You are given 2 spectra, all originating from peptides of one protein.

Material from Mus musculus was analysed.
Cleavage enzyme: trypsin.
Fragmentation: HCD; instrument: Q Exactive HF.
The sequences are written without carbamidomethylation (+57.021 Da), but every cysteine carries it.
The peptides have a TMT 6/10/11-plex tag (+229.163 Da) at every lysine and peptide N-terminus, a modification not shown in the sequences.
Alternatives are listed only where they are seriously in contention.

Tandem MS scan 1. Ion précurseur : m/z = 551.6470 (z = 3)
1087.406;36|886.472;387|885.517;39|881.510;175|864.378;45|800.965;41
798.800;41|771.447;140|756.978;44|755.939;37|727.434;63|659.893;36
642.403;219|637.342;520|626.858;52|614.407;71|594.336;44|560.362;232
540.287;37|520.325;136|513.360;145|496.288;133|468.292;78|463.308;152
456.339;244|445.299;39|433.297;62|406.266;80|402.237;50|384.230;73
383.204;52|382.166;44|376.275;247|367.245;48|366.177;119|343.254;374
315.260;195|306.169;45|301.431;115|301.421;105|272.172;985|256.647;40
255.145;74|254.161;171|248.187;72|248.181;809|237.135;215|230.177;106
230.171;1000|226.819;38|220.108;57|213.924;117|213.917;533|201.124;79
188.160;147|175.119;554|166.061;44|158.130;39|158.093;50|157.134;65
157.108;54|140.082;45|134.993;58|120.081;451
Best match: LLGEEDIPREPR
Chance of being right: 0.99
Could also be: -
Marked peaks: y1-H2O+ = 157.108, y1-NH3+ = 158.093, y1+ = 175.119, whole tag = 230.171, y2-H2O+ = 254.161, y2-NH3+ = 255.145, y2+ = 272.172, a1+ = 315.260, b1+ = 343.254, int IPR = 367.245, y3-H2O+ = 383.204, y6++ = 384.230, b2+ = 456.339, int IPRE = 496.288, b3+ = 513.360, y4-NH3+ = 540.287, a4+ = 614.407, b9++ = 626.858, y5-NH3+ = 637.342, b4+ = 642.403, b5+ = 771.447, b6+ = 886.472

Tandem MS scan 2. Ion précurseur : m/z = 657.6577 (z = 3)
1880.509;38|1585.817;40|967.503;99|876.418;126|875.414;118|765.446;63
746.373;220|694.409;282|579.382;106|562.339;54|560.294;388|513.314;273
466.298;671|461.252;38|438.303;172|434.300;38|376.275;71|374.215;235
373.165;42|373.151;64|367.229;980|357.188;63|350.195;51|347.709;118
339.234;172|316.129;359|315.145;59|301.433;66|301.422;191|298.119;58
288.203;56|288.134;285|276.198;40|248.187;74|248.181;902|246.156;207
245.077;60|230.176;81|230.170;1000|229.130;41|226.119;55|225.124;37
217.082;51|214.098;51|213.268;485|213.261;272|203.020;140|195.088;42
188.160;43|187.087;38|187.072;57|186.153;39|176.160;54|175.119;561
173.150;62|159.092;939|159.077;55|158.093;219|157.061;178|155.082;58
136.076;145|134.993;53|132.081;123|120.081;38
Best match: HVIDASDEEWWQAR
Chance of being right: 0.99
Could also be: -
Marked peaks: y1-NH3+ = 158.093, int AS = 159.077, imm. W = 159.092, y1+ = 175.119, int DA = 187.072, int DE-CO = 217.082, y2-NH3+ = 229.130, whole tag = 230.170, int DE = 245.077, y2+ = 246.156, int EW-CO = 288.134, int EW-H2O = 298.119, int WQ = 315.145, int EW = 316.129, a1+ = 339.234, b4++ = 347.709, y3-NH3+ = 357.188, b1+ = 367.229, int WW = 373.165, y3+ = 374.215, a2+ = 438.303, b2+ = 466.298, y4+ = 560.294, b3+ = 579.382, b4+ = 694.409, y5+ = 746.373, b5+ = 765.446, y6+ = 875.414, y6+ iso1 = 876.418, b7+ = 967.503

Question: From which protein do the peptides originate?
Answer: Disks large homolog 4 (Dlg4, Q62108).

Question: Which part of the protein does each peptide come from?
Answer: LLGEEDIPREPR (301-312), HVIDASDEEWWQAR (461-474).

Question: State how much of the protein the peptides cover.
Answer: 26 of 724 amino acid residues (4%).